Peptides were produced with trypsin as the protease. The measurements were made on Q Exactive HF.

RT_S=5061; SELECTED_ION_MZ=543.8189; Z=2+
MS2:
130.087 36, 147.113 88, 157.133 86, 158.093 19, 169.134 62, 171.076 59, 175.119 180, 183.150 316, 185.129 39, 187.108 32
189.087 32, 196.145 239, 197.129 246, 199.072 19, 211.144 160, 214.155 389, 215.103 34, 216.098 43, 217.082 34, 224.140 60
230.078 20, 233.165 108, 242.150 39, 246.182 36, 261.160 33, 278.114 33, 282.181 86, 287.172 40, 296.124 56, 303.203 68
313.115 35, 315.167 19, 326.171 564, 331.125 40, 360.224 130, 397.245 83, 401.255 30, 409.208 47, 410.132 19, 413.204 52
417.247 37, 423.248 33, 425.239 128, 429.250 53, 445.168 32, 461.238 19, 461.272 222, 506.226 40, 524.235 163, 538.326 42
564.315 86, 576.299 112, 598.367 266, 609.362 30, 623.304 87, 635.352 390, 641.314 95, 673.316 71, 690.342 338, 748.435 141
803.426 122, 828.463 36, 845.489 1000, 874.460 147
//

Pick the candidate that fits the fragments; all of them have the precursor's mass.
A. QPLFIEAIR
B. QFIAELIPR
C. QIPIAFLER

C, which is QIPIAFLER. Tally of matched b and y ions: 2 for A, 1 for B and 8 for C.

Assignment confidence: almost certain, 99%
Marked peaks: {"158.093": "y(1)-17", "175.119": "y(1)", "214.155": "a(2)", "224.140": "b(2)-18", "242.150": "b(2)", "282.181": "PIA internal", "417.247": "y(3)", "423.248": "y(7)^2+", "429.250": "PIAF internal", "461.238": "AFLE internal", "564.315": "y(4)", "635.352": "y(5)", "748.435": "y(6)", "828.463": "y(7)-17", "845.489": "y(7)"}